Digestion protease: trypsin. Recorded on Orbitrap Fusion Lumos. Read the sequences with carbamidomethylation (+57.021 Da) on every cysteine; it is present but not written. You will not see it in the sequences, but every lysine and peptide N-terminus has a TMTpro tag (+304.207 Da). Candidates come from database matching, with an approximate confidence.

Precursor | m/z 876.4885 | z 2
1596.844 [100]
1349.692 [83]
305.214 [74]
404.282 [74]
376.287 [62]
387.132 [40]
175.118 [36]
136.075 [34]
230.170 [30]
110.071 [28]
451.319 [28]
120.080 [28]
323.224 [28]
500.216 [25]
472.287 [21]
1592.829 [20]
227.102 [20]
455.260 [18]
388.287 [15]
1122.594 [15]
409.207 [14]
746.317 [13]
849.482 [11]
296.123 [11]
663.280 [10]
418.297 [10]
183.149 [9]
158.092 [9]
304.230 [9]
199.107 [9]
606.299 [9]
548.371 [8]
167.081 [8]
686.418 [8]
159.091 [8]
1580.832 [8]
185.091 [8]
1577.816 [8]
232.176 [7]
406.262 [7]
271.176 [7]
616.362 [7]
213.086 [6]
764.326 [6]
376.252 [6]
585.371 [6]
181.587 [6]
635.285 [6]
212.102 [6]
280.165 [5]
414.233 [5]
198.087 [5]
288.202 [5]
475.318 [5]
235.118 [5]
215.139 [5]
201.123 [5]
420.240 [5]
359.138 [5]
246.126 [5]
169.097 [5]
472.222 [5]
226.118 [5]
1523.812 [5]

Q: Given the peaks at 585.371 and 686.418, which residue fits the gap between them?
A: Taking the difference yields 101.047, in agreement with threonine (T), residue mass 101.048.

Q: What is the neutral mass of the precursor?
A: From (m/z − 1.00728) × 2 we get 1750.962 Da.

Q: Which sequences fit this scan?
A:
* VPECLYTLPSLR [confident, 99%]

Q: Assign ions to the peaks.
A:
- 136.08: imm(Y)
- 158.09: y1-17
- 175.12: y1
- 271.18: y2-17
- 288.20: y2
- 305.21: tag ion
- 376.29: a1
- 387.13: internal PEC
- 404.28: b1
- 455.26: y4-17
- 472.29: y4
- 500.22: internal PECL
- 585.37: y5
- 663.28: internal PECLY
- 686.42: y6
- 764.33: internal PECLYT
- 849.48: y7
- 1122.59: y9

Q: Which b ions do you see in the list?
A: b1.

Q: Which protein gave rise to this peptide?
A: Protein flightless-1 homolog (Flii, Q9JJ28), residues 238 to 249.

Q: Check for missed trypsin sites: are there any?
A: No site was missed.